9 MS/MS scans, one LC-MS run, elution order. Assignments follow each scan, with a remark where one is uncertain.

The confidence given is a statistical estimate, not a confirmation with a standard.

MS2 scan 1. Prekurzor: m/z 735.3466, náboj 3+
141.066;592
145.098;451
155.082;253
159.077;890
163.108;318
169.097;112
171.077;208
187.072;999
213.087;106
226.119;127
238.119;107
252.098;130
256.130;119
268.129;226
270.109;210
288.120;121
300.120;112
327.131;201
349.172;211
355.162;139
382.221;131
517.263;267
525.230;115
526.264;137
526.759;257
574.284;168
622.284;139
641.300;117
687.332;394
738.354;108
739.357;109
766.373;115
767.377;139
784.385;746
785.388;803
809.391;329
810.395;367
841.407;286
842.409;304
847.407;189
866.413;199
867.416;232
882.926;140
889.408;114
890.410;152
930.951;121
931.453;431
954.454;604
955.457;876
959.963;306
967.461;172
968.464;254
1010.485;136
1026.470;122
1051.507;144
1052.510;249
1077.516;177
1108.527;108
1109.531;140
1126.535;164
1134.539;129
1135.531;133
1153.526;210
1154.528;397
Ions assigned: none made
Suggested sequence: none found

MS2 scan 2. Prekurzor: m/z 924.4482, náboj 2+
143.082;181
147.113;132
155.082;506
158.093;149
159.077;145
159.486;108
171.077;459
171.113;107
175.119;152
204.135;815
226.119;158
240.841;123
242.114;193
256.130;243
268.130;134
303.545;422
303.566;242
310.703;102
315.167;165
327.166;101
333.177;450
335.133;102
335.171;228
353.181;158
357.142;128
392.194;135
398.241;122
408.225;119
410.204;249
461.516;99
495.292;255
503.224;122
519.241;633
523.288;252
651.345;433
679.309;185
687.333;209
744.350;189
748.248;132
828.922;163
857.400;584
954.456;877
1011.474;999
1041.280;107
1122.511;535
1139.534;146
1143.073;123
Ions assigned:
internal P[Oxidation]G-CO 143.082
y1 147.113
internal PG 155.082
a2 159.077
internal P[Oxidation]G 171.077
internal GI 171.113
y2 204.135
internal GPA 226.119
a3 256.130
internal GPP[Oxidation] 268.130
y3-H2O 315.167
y3 333.177
internal PGPT 353.181
internal PGPTG 410.204
y5 519.241
internal PGPTGI 523.288
y7 687.333
y8 744.350
y9 857.400
y10 954.456
y11 1011.474
y12-NH3 1122.511
y12 1139.534
Suggested sequence: GEPGPTGIQGPP[Oxidation]GPAGEEGK (75%)

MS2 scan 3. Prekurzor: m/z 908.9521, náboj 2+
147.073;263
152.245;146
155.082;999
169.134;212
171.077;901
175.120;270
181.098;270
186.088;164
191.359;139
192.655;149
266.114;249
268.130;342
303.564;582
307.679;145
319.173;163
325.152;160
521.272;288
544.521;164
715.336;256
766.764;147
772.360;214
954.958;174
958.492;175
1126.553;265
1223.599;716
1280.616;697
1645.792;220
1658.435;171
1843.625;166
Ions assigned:
b2 155.082
internal P[Oxidation]G 171.077
y1 175.120
b3 268.130
y3 319.173
b4 325.152
y7 715.336
y8 772.360
y12 1126.553
y13 1223.599
y14 1280.616
y18-NH3 1645.792
Suggested sequence: GPP[Oxidation]GP[Oxidation]VGPP[Oxidation]GLAGPP[Oxidation]GESGR (60%)

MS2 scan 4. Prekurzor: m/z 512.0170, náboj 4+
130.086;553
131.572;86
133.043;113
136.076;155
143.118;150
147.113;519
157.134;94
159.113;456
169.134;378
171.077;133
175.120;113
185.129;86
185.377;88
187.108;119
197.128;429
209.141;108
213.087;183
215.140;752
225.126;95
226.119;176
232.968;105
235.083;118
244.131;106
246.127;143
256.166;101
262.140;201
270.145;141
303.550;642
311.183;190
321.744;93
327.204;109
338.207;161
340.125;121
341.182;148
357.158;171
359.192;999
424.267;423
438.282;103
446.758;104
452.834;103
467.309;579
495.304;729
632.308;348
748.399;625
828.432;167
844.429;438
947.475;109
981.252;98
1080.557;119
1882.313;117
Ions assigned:
y1-NH3 130.086
y2++ 131.572
imm. C(cam) 133.043
y1 147.113
internal IA-CO 157.134
internal PV-CO 169.134
internal IA 185.129
internal PV 197.128
internal PD 213.087
y2-H2O 244.131
y2 262.140
b2 311.183
internal SDH 340.125
y3-H2O 341.182
internal PVC[Carbamidomethyl] 357.158
y3 359.192
b3 424.267
a4 467.309
b4 495.304
y5 632.308
y7 828.432
b7 844.429
y8-H2O 947.475
b9 1080.557
Suggested sequence: [Carbamidomethyl]-RPIAFSDHVHPVC[Carbamidomethyl]LPDK (75%)

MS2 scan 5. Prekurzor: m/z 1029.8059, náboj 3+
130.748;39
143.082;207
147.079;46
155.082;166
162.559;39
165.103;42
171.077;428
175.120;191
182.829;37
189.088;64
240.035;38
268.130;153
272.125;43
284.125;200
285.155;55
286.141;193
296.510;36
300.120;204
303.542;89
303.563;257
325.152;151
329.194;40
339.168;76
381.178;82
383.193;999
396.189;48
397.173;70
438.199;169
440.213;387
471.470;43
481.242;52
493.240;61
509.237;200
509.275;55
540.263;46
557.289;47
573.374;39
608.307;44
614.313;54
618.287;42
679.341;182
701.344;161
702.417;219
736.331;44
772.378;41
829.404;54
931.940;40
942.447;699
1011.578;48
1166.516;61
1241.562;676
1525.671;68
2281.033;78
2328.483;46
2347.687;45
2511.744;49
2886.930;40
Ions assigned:
b2 155.082
y3++ 165.103
y1 175.120
b3 268.130
b4 325.152
y3 329.194
b6 493.240
y5-NH3 540.263
y5 557.289
y6 614.313
y7 701.344
Suggested sequence: GPP[Oxidation]GPAGAP[Oxidation]GP[Oxidation]QGFQGNP[Oxidation]GEP[Oxidation]GEPGVSGPMGPR (10%); alternatively GPP[Oxidation]GPAGAP[Oxidation]GP[Oxidation]QGFQGNP[Oxidation]GEPGEP[Oxidation]GVSGPMGPR (10%); alternatively GPP[Oxidation]GP[Oxidation]AGAP[Oxidation]GP[Oxidation]QGFQGNP[Oxidation]GEPGEPGVSGPMGPR (10%)
The fragments leave the site open.

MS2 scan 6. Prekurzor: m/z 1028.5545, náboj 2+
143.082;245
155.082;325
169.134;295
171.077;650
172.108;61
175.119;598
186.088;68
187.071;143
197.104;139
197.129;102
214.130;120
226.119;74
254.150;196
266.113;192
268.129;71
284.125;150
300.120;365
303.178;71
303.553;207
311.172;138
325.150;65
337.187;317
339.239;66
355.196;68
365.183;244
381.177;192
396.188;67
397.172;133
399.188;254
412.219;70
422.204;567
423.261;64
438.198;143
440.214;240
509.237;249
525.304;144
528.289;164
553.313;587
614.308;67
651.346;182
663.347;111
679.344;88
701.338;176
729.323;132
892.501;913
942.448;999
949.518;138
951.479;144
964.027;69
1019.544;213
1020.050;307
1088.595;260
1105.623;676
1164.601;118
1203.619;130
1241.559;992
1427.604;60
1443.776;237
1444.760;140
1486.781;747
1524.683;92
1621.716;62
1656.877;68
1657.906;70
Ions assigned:
internal P[Oxidation]G-CO 143.082
internal GP 155.082
internal PV-CO 169.134
internal P[Oxidation]G 171.077
y1 175.119
b2 187.071
internal PV 197.129
internal GR 214.130
internal GPA 226.119
internal GPV 254.150
b3-H2O 266.113
b3 284.125
y3 303.178
internal GPVG 311.172
b4-H2O 365.183
internal P[Oxidation]GID 399.188
a5 412.219
b5-H2O 422.204
b5 440.214
y6 528.289
y12++ 553.313
y10 892.501
b10 951.479
y21++ 964.027
parent-H2O++ 1019.544
parent-H2O++ isotope 1020.050
y12-NH3 1088.595
y12 1105.623
b12 1164.601
y13-NH3 1203.619
y16-NH3 1486.781
y18-NH3 1656.877
Suggested sequence: EGPVGLP[Oxidation]GIDGRPGPIGPAGAR (40%)

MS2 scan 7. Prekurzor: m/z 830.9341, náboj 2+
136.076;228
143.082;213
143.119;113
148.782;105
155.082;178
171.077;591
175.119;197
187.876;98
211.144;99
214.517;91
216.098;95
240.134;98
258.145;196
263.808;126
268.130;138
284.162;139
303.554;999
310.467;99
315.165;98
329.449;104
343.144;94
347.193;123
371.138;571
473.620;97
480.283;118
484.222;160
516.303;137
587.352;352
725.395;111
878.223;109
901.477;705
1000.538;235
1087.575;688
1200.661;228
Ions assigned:
y1 175.119
internal SGA 216.098
internal SVA-H2O 240.134
internal SVA 258.145
internal SVAG 315.165
y5 587.352
y9 901.477
y10 1000.538
y11 1087.575
y12 1200.661
Suggested sequence: SGSGATLSVAGADVQ[Deamidated]ALR (85%)

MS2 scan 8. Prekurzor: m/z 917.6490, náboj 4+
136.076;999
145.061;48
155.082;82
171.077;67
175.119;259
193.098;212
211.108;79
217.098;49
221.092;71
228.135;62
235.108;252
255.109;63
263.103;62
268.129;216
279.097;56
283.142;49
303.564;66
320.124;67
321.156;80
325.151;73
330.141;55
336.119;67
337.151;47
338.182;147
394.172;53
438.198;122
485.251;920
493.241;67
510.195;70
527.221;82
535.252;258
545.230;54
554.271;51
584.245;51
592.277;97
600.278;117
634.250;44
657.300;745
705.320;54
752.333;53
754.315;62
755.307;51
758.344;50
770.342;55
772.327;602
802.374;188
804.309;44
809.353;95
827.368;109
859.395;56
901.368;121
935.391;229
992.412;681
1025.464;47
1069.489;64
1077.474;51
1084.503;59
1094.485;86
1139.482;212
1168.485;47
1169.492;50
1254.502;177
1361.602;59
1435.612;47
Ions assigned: none made
Suggested sequence: no reliable match

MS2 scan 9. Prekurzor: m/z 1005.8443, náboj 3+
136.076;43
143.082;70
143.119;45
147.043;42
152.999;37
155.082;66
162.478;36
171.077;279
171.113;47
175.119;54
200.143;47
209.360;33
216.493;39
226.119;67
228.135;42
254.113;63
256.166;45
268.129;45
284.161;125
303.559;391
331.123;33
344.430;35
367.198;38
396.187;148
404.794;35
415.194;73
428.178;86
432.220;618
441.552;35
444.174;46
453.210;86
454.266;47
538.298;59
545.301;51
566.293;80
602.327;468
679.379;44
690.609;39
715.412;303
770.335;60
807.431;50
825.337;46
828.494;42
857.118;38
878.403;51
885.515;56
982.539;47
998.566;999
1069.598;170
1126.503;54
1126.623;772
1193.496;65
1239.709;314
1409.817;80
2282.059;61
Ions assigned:
a2 143.082
internal GL-CO 143.119
internal GP 155.082
b2 171.077
internal GL 171.113
y1 175.119
internal PQ 226.119
internal GPP[Oxidation] 268.129
internal P[Oxidation]GI 284.161
internal P[Oxidation]GPQ 396.187
y4-NH3 415.194
y4 432.220
b5 444.174
internal P[Oxidation]GPQG 453.210
internal P[Oxidation]GILG 454.266
y5 545.301
internal P[Oxidation]GPQGL 566.293
y6 602.327
y7 715.412
b10-H2O 825.337
y8 828.494
y9 885.515
y10 998.566
y11 1069.598
y12 1126.623
y13 1239.709
y15 1409.817
Suggested sequence: GP[Oxidation]SGEP[Oxidation]GTAGPP[Oxidation]GTP[Oxidation]GPQGLLGAP[Oxidation]GILGLP[Oxidation]GSR (15%); alternatively GPSGEP[Oxidation]GTAGP[Oxidation]P[Oxidation]GTP[Oxidation]GPQGLLGAP[Oxidation]GILGLP[Oxidation]GSR (15%)
The fragments leave the site open.

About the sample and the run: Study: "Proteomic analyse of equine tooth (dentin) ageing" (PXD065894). The origin of the sample is Equus caballus. Experimental condition: material: dentin. Protein cleavage by trypsin. The data come from Q Exactive HF.